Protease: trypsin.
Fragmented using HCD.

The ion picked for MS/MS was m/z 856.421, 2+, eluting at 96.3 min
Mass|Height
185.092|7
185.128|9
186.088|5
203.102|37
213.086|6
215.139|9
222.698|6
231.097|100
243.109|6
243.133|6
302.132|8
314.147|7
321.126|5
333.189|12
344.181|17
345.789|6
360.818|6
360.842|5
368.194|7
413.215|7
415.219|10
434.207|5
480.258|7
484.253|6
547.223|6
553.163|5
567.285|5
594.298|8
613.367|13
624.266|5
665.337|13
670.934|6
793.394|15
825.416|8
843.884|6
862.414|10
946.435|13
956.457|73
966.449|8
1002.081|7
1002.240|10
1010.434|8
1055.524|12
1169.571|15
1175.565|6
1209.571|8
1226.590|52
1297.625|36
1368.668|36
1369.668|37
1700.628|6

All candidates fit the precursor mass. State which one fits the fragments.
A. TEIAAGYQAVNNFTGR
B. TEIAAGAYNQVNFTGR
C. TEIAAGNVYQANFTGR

Answer: C
Matched b and y ions by option: 10 for A, 10 for B and 14 for C.

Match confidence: confident
Fragment ions: y3 = 333.189; y4 = 480.258; y5 = 594.298; y6 = 665.337; y7 = 793.394; y8 = 956.457; y9 = 1055.524; y10 = 1169.571; y11 = 1226.590; y12 = 1297.625; y13 = 1368.668; b2 = 231.097; b3 = 344.181; b4 = 415.219; y11-NH3 = 1209.571; b2-H2O = 213.086; a2 = 203.102; int IA = 185.128; int AN = 186.088; int EI-CO = 215.139; int AGN = 243.109; int EI = 243.133; int QAN = 314.147; y13 13C = 1369.668